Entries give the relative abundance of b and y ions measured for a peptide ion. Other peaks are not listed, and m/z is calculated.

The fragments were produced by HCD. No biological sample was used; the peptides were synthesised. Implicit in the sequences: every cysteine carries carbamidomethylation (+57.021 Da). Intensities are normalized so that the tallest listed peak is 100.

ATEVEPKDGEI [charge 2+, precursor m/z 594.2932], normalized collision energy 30
132.102 17 y1
173.092 20 b2
302.135 16 b3
329.674 7 y6 2+
401.203 8 b4
530.246 7 b5
561.288 9 y5
658.341 100 y6
787.383 29 y7
886.452 31 y8
1015.494 14 y9
1056.484 10 b10

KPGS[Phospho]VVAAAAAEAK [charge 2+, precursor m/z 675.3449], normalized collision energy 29
147.113 41 y1
218.150 72 y2
226.155 100 b2
283.176 8 b3
347.193 14 y3
418.230 22 y4
431.215 11 b9 2+
466.734 21 b10 2+
489.267 25 y5
502.252 8 b11 2+
560.304 12 y6
566.774 13 b12 2+
611.297 51 y13 2+
631.341 23 y7
648.312 22 b6
702.378 59 y8
719.349 9 b7
801.446 36 y9
861.423 22 b9
900.515 29 y10
932.460 19 b10
1003.497 23 b11
1067.513 17 y11
1124.535 42 y12
1132.540 29 b12
1203.577 18 b13
1221.588 14 y13

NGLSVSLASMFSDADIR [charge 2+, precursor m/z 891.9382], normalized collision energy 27
172.072 27 b2
175.119 9 y1
285.156 62 b3
288.203 44 y2
372.188 22 b4
403.230 6 y3
471.256 3 b5
474.267 15 y4
558.288 7 b6
589.294 7 y5
676.326 28 y6
706.348 4 y13 2+
823.394 42 y7
829.441 4 b9
954.435 30 y8
1041.467 91 y9
1112.504 100 y10
1225.588 33 y11
1312.620 100 y12
1411.689 20 y13
1498.721 43 y14

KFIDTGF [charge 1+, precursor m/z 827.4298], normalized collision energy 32
166.086 16 y1
223.108 22 y2
276.171 41 b2
324.155 42 y3
389.255 98 b3
439.182 16 y4
504.282 100 b4
552.266 20 y5
605.329 49 b5
662.351 22 b6

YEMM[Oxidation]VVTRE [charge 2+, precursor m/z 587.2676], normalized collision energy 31
148.060 28 y1
293.113 100 b2
304.162 11 y2
375.694 8 y6 2+
405.209 37 y3
424.154 18 b3
441.215 52 y7 2+
504.278 69 y4
513.741 5 b8 2+
571.189 14 b4
603.346 84 y5
670.258 4 b5
750.381 58 y6
881.422 81 y7
1010.465 19 y8

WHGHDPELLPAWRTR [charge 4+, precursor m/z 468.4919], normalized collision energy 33
175.119 9 y1
259.617 6 b4 2+
276.167 3 y2
317.130 14 b5 2+
324.146 18 b2
345.196 1 y5 2+
365.656 3 b6 2+
381.167 3 b3
393.722 69 y6 2+
413.572 31 y10 3+
430.178 6 b7 2+
450.264 28 y7 2+
486.720 3 b8 2+
497.600 3 y12 3+
506.806 67 y8 2+
516.607 7 y13 3+
518.226 6 b4
571.327 47 y9 2+
618.347 11 y4
619.854 100 y10 2+
633.253 11 b5
677.367 8 y11 2+
689.384 2 y5
745.897 4 y12 2+
774.408 4 y13 2+
786.437 17 y6
859.348 2 b7
899.521 1 y7
972.432 1 b8

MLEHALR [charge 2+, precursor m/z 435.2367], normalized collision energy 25
175.119 16 y1
245.132 29 b2
248.653 26 y4 2+
288.203 9 y2
313.174 35 y5 2+
348.181 3 b6 2+
359.240 23 y3
369.716 55 y6 2+
374.174 7 b3
496.299 55 y4
511.233 6 b4
582.270 2 b5
625.342 100 y5
695.354 2 b6
738.426 37 y6

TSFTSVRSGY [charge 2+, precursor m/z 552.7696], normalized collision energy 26
182.081 9 y1
189.087 52 b2
239.103 3 y2
326.135 4 y3
336.155 10 b3
385.196 3 y7 2+
437.203 11 b4
458.730 31 y8 2+
462.233 1 b9 2+
482.236 19 y4
502.246 3 y9 2+
524.235 1 b5
581.304 25 y5
668.336 83 y6
769.384 100 y7
779.405 6 b7
866.437 1 b8
916.452 70 y8
923.458 3 b9
1003.484 10 y9

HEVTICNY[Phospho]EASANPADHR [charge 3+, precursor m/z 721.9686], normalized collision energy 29
175.119 9 y1
267.109 36 b2
298.151 30 y5 2+
312.178 57 y2
355.172 21 y6 2+
427.205 6 y3
434.207 7 y8 2+
467.225 10 b4
469.726 11 y9 2+
549.210 81 b8 2+
580.309 36 b5
595.295 100 y5
613.731 21 b9 2+
709.338 40 y6
740.340 29 b6
780.375 29 y7
792.798 13 y13 2+
849.341 9 y14 2+
854.383 23 b7
867.407 53 y8
899.864 10 y15 2+
938.444 35 y9
949.399 30 y16 2+
1013.920 7 y17 2+
1067.486 9 y10
1097.412 33 b8

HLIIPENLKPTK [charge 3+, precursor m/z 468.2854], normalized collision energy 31
147.113 13 y1
248.160 8 y2
251.150 61 b2
287.689 3 b5 2+
293.700 3 y5 2+
345.213 51 y3
350.721 5 y6 2+
364.234 57 b3
463.769 51 y8 2+
473.308 21 y4
477.318 100 b4
520.311 6 y9 2+
586.392 12 y5
700.435 23 y6
703.414 12 b6
817.457 11 b7
829.478 11 y7
926.531 35 y8
930.541 4 b8
1039.615 3 y9

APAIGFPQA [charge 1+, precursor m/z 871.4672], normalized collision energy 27
169.097 7 b2
240.134 6 b3
315.166 100 y3
353.218 4 b4
410.240 10 b5
462.235 17 y4
519.256 7 y5
557.308 75 b6
632.340 10 y6
782.420 4 b8
800.430 9 y8